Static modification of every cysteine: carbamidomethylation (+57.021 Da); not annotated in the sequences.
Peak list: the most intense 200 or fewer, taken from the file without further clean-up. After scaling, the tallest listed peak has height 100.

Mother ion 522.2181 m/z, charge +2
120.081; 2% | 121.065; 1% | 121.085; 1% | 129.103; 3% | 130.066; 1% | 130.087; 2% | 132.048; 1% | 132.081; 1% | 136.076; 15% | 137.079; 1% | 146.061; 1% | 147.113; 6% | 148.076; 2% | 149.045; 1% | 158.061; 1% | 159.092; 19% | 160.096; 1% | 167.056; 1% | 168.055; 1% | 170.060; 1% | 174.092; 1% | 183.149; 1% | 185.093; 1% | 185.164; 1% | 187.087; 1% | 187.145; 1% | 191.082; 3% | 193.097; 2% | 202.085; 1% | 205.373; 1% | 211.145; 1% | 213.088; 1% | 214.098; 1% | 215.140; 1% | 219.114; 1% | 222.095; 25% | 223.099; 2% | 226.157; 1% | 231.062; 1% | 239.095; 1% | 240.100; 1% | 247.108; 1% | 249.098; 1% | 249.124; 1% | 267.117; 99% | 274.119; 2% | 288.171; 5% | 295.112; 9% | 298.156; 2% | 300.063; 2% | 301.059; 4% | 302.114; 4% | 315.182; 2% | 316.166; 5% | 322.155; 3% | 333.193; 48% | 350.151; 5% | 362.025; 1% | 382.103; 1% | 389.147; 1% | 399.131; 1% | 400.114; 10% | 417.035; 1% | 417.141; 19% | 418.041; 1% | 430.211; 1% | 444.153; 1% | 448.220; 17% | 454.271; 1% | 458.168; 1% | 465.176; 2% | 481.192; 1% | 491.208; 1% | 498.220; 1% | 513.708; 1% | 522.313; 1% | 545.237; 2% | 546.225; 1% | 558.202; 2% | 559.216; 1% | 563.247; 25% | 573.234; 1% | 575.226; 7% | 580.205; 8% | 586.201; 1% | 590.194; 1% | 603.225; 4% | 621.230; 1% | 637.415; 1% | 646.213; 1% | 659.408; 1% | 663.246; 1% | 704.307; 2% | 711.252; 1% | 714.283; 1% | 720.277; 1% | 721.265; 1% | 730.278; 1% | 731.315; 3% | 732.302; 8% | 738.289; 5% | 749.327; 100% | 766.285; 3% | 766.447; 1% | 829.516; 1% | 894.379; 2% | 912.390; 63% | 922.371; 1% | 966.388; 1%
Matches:
* MYWDDWK [almost certain]
PTMs: none
Precursor mass error: -0.2 ppm
Matched intensity: 82%
Bond coverage: 6 of 6
Residues the ladder does not order: none
Annotation: 147.113: y1, 333.193: y2, 448.220: y3, 563.247: y4, 749.327: y5, 912.390: y6, 295.112: b2, 481.192: b3, 711.252: b5, 129.103: y1-H2O, 130.087: y1-NH3, 315.182: y2-H2O, 316.166: y2-NH3, 430.211: y3-H2O, 545.237: y4-H2O, 546.225: y4-NH3, 731.315: y5-H2O, 732.302: y5-NH3, 894.379: y6-H2O, 267.117: a2, 513.708: p-NH3²⁺, 231.062: int(DD), 274.119: int(WD-CO), 302.114: int(WD), 322.155: int(YW-CO), 350.151: int(YW), 417.141: int(WDD), 465.176: int(YWD), 580.205: int(YWDD), 603.225: int(WDDW), 136.076: immonium Y, 159.092: immonium W, 137.079: immonium Y 13C, 160.096: immonium W 13C

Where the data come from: The study covers Spodoptera frugiperda and Trichoplusia ni. Sample details: strain: High Five; material: cells; extract: tryptic peptides, high pH reversed-phase prefractionated; method: MaxQuant Andromeda peak list, HCD FTMS. Proteins were proteolysed with trypsin. Where isotope peaks gave a fragment's charge, it was converted to its singly charged m/z.